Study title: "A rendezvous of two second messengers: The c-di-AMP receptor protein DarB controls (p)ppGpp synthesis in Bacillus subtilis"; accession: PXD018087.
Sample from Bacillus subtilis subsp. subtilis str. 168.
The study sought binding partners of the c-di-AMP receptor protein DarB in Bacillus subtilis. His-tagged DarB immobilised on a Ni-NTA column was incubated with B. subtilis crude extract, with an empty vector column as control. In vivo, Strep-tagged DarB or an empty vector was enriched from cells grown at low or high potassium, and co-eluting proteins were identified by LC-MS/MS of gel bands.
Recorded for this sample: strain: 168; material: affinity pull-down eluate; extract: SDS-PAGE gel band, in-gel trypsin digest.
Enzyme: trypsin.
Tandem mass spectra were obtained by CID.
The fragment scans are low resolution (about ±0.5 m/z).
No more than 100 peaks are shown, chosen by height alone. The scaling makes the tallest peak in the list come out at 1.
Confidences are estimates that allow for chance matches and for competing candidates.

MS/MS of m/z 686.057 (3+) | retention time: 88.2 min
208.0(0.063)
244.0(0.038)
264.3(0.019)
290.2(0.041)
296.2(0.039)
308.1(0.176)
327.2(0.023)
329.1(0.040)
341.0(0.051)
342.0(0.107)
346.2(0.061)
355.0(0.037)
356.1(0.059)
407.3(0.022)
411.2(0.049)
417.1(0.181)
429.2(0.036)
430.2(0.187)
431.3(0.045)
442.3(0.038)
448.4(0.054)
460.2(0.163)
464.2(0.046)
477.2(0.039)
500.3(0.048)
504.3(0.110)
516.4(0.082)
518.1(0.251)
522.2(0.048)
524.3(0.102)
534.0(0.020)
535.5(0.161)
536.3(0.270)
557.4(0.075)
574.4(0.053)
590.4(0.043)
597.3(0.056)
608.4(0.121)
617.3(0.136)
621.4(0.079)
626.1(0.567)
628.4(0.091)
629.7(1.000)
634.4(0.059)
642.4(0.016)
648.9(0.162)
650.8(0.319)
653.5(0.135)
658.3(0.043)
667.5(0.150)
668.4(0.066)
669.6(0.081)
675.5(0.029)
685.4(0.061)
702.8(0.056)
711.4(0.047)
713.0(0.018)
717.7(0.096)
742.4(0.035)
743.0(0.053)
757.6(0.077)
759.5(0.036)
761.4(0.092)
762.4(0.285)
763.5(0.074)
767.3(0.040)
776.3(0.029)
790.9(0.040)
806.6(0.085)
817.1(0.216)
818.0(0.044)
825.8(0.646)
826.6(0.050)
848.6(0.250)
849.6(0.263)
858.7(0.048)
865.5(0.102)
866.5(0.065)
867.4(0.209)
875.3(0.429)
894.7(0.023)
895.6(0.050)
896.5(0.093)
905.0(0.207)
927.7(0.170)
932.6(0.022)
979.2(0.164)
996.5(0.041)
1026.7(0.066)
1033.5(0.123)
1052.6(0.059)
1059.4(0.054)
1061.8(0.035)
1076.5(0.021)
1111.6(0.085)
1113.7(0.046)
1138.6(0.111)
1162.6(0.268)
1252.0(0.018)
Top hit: VAHVQVGN(deam)NLEHALLVLTK
Certainty: 80%
Runners-up: VAHVQVGNN(deam)LEHALLVLTK (15%)
The peaks do not settle the modification site.
Protein's organism: Bacillus subtilis | Observed mass: 2055.149 Da
What each peak is for the first candidate:
290.2: b3-H2O
308.1: b3
342.0: y9³⁺
407.3: b4
442.3: y4-H2O
460.2: y4
535.5: b5
626.1: y11²⁺
629.7: y17³⁺
634.4: b6
650.8: b12²⁺
742.4: b14²⁺
757.6: y7
761.4: y14²⁺
806.6: b8
825.8: y15²⁺
848.6: b16²⁺
875.3: y16²⁺
894.7: y8
905.0: b17²⁺
979.2: y18²⁺
1033.5: b10
1162.6: b11